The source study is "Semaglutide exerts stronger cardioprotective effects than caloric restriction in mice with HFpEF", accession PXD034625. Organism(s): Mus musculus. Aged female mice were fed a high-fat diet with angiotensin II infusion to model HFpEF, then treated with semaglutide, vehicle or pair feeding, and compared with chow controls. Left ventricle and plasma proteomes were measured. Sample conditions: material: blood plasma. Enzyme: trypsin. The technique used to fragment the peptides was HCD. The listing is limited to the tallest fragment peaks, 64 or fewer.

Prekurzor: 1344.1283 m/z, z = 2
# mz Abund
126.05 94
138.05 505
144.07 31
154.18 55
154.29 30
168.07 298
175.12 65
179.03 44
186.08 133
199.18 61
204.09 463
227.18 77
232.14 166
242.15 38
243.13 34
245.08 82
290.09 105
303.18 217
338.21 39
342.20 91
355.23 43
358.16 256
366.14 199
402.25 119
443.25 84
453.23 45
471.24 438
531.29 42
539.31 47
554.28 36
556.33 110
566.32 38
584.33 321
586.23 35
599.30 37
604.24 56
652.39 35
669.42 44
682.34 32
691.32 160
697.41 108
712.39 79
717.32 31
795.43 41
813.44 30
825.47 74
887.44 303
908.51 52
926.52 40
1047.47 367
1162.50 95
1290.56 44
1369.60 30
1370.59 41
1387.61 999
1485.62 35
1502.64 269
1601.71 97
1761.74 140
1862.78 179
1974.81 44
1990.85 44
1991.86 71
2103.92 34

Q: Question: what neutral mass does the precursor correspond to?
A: The neutral mass is 2686.242 Da, from (m/z − 1.00728) × 2.

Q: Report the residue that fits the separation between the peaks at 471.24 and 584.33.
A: Subtraction gives 113.09, which matches the residue mass of leucine or isoleucine (L/I) (113.08).

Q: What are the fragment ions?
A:
m/z 175.12: y(1) +R
m/z 232.14: y(2) +G
m/z 303.18: y(3) +A
m/z 402.25: y(4) +V
m/z 531.29: y(5) +E
m/z 691.32: y(6) +C[+57.0215]
m/z 887.44: y(8) +PV
m/z 1047.47: y(9) +C[+57.0215]
m/z 1162.50: y(10) +D
m/z 1290.56: y(11) +Q
m/z 1387.61: y(12) +P
m/z 1502.64: y(13) +D
m/z 1601.71: y(14) +V
m/z 1761.74: y(15) +C[+57.0215]
m/z 1862.78: y(16) +T
m/z 1990.85: y(17) +Q
m/z 2103.92: y(18) +L
m/z 227.18: b(2) +IL
m/z 342.20: b(3) +D
m/z 471.24: b(4) +E
m/z 584.33: b(5) +L
m/z 697.41: b(6) +L
m/z 825.47: b(7) +Q
m/z 926.52: b(8) +T
m/z 1369.60: y(12)-H2O
m/z 1370.59: y(12)-NH3
m/z 453.23: b(4)-H2O
m/z 566.32: b(5)-H2O
m/z 908.51: b(8)-H2O
m/z 199.18: a(2)
m/z 443.25: a(4)
m/z 556.33: a(5)
m/z 669.42: a(6)
m/z 242.15: int(LQ)
m/z 243.13: int(EL)
m/z 245.08: int(DE)
m/z 355.23: int(LLQ)
m/z 358.16: int(LDE)
m/z 1991.86: y(17) M+1

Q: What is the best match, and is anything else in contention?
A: ILDELLQTC[+57.0215]VDPQDC[+57.0215]PVC[+57.0215]EVAGR, probability 99%